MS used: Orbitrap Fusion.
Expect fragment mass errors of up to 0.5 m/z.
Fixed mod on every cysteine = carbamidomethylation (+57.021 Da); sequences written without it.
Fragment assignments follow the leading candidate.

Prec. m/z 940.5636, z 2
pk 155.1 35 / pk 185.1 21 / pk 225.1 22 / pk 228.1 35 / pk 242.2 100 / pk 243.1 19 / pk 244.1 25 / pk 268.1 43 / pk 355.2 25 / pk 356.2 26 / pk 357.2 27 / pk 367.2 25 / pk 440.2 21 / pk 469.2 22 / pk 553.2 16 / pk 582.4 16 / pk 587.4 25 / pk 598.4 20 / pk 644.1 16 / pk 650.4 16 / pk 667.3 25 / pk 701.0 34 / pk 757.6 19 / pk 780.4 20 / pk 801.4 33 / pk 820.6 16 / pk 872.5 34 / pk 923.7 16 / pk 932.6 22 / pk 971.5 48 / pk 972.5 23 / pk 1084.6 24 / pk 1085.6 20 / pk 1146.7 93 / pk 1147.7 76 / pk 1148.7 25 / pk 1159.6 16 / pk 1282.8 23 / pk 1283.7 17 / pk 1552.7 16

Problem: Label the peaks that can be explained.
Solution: 155.1: y1 +K(+8.01) | 268.1: y2 +L | 367.2: y3 +V | 1146.7: y10 | 1282.8: y11 +K(+8.01) | 242.2: b2 +LQ | 355.2: b3 +L | 469.2: b4 +N | 598.4: b5 +E | 587.4: b10 2+ | 644.1: b11 2+ +L | 701.0: b12 2+ +N | 757.6: b13 2+ +I | 225.1: b2-NH3 | 1147.7: y10 13C | 1283.7: y11 13C

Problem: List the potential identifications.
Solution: LQLNEK(+8.01)PVQDLNIVLK(+8.01)
Chance of being right: 99%

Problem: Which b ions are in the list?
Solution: b2, b3, b4, b5, b10, b11, b12 and b13.

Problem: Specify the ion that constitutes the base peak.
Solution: Ion b2 is the peak at m/z 242.2: the first 2 residues (LQ), charge 1+.

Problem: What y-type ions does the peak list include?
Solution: y1, y2, y3, y10 and y11.